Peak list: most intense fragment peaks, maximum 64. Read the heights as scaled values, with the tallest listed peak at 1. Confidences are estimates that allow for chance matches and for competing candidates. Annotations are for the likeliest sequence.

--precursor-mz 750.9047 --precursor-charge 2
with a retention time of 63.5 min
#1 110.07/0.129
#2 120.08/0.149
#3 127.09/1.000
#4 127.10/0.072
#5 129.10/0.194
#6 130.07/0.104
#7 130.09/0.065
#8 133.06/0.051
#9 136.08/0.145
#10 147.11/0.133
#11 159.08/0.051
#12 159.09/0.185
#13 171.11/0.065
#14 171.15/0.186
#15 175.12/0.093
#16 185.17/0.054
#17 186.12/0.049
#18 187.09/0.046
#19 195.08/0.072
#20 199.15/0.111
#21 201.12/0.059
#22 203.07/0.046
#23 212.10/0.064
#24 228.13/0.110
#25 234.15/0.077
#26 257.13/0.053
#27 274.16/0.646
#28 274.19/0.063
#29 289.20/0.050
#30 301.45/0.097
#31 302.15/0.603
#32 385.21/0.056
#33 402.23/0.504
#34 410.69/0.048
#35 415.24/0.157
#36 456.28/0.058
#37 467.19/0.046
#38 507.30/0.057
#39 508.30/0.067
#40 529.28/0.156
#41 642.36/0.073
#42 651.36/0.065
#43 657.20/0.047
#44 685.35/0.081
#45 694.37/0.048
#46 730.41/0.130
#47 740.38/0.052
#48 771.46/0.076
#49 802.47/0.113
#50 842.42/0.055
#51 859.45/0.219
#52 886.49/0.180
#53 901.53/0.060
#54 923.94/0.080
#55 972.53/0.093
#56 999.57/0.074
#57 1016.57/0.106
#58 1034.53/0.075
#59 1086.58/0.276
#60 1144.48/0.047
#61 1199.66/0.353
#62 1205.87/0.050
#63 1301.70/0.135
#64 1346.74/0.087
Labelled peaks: 147.11 -> y1 +K, 234.15 -> y2 +S, 402.23 -> y4 +PA, 730.41 -> y7 +TNL, 859.45 -> y8 +E, 972.53 -> y9 +I, 1086.58 -> y10 +N, 1199.66 -> y11 +I, 1346.74 -> y12 +F, 302.15 -> b2 +[Carbamidomethyl]-PF, 415.24 -> b3 +I, 529.28 -> b4 +N, 642.36 -> b5 +I, 129.10 -> y1-H2O, 130.09 -> y1-NH3, 385.21 -> y4-NH3, 842.42 -> y8-NH3, 127.09 -> a1, 274.16 -> a2, 159.08 -> internal AS, 228.13 -> internal IN, 120.08 -> immonium F
Proposed sequence: [Carbamidomethyl]-PFINIETNLPASK (0.80)
Observed mass: 1499.795 Da

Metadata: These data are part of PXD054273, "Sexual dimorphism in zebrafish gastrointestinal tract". The sample is from Danio rerio. The sample: material: gastrointestinal tract. Protease for the digest: trypsin. Instrument: Q Exactive HF; fragmentation: HCD.